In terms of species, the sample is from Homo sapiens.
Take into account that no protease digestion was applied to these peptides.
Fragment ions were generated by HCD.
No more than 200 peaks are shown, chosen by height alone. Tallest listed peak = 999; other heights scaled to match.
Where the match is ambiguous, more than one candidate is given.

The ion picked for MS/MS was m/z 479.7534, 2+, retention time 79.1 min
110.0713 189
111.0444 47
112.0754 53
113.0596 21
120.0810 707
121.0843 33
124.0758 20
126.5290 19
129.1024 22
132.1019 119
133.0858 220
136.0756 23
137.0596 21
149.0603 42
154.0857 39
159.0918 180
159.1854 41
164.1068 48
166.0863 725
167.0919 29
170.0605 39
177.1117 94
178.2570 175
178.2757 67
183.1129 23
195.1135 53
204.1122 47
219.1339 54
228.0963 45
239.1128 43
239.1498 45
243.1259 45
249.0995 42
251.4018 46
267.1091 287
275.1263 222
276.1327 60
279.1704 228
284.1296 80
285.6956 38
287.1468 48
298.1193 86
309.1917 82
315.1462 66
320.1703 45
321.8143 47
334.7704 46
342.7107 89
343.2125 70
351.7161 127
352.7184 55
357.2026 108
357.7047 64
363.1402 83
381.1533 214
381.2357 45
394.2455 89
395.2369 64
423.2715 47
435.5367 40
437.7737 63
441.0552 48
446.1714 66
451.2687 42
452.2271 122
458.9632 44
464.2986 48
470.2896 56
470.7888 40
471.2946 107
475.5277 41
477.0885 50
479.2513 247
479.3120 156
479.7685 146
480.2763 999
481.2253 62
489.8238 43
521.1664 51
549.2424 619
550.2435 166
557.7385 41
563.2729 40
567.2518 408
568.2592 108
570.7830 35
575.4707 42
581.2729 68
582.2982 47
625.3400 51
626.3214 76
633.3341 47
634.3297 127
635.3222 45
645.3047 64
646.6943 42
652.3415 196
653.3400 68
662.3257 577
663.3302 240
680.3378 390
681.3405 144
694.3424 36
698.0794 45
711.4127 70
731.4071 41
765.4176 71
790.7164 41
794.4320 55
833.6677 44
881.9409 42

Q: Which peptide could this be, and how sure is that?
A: HENVSILF (98%)

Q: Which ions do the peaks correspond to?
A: H immonium (110.0713), F immonium (120.0810), F immonium iso1 (121.0843), y1+ (166.0863), y1+ iso1 (167.0919), a2+ (239.1128), b2-H2O+ (249.0995), b2+ (267.1091), b5-H2O++ (275.1263), y2+ (279.1704), b5++ (284.1296), b3-H2O+ (363.1402), b3+ (381.1533), b5-H2O+ (549.2424), b5-H2O+ iso1 (550.2435), b5+ (567.2518), b5+ iso1 (568.2592), a6+ (652.3415), a6+ iso1 (653.3400), b6-H2O+ (662.3257), b6-H2O+ iso1 (663.3302), b6+ (680.3378), b6+ iso1 (681.3405)